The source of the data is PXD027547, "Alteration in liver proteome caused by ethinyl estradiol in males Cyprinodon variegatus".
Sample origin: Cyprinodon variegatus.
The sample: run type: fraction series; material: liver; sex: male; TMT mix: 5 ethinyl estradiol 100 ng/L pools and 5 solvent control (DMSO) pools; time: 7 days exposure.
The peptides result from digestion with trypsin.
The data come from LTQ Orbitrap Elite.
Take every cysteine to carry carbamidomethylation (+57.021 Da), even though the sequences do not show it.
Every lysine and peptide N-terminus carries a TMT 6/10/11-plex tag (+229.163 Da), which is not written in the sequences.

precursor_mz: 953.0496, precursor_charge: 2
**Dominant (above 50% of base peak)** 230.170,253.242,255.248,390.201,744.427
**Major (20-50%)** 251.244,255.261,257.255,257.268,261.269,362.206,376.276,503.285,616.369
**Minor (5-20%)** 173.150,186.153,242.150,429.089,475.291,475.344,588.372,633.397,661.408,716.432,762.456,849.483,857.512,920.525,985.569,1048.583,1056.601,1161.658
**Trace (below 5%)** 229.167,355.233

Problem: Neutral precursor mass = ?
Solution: (m/z − 1.00728) × 2 = 1904.085 Da.

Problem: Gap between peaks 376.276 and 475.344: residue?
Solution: Delta = 99.068; match: valine (V) (residue mass 99.068).

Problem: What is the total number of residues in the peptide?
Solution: A total of 13 residues.

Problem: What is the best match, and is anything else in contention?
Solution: CLLQIQASTGEVK (0.99)

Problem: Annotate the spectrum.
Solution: b4 at 744.427, b1 at 390.201, tag ion at 230.170, b3 at 616.369, b2 at 503.285, a1 at 362.206, y1 at 376.276, y4 at 661.408, a2 at 475.291, b5 at 857.512, y2 at 475.344, y7 at 920.525, y8 at 1048.583, y6 at 849.483, a3 at 588.372, a4 at 716.432, y5 at 762.456, b6 at 985.569, internal-LQ at 242.150, b7 at 1056.601, y9 at 1161.658, internal-LLQ at 355.233

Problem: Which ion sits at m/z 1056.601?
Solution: The peak at m/z 1056.601 is b7: the first 7 residues (CLLQIQA), charge 1+.

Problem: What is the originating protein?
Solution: Mitochondrial carnitine/acylcarnitine carrier protein (A0A3Q2CPA1), residues 136 to 148; number of other genes with the same peptide: 1.